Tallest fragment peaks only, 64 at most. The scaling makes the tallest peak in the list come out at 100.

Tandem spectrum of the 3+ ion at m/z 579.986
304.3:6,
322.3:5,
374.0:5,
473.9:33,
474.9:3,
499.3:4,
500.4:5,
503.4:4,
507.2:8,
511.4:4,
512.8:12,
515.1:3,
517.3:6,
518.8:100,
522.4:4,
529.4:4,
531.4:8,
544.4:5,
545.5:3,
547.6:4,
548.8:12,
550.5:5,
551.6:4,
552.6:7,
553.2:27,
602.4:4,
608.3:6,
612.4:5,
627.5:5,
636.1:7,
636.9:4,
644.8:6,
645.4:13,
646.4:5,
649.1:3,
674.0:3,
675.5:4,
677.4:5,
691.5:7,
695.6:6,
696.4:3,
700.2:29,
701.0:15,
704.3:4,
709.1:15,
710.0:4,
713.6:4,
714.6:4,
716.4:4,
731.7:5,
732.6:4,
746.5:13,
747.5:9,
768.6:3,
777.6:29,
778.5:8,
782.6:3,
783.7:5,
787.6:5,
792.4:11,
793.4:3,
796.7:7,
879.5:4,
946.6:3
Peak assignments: y4+ (517.3), y5+ (645.4), y6+ (746.5), y8+ (946.6), y8++ (473.9), y12++ (709.1), y13++ (777.6), y13+++ (518.8), b3+ (322.3), b6+ (677.4), b7+ (792.4), b8+ (879.5), y13-H2O+++ (512.8), y12-H2O++ or y12-NH3++ (700.2), y5+ iso1 (646.4), b7+ iso1 (793.4)
Proposed sequence: ALHQQVDSLTKQIEK
Confidence: high
Competing matches: n/a
Modified residues: none
Molecular formula: C75H128N22O25
Calculated monoisotopic mass: 1736.9421 Da
Cleavages seen: 8 of 14
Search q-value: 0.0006
Protein's organism: Pseudomonas putida
Precursor neutral mass: 1736.936 Da
Residues whose order the peaks leave open: A1-L2, Q4-V6, Q12-K15

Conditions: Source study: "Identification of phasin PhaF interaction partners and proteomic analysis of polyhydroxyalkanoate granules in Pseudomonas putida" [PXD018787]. Species: Pseudomonas putida KT2440. Protein digestion was performed with trypsin. The mass spectrometer used was LTQ Orbitrap Velos, with CID as the fragmentation method. Expect fragment mass errors of up to 0.5 m/z.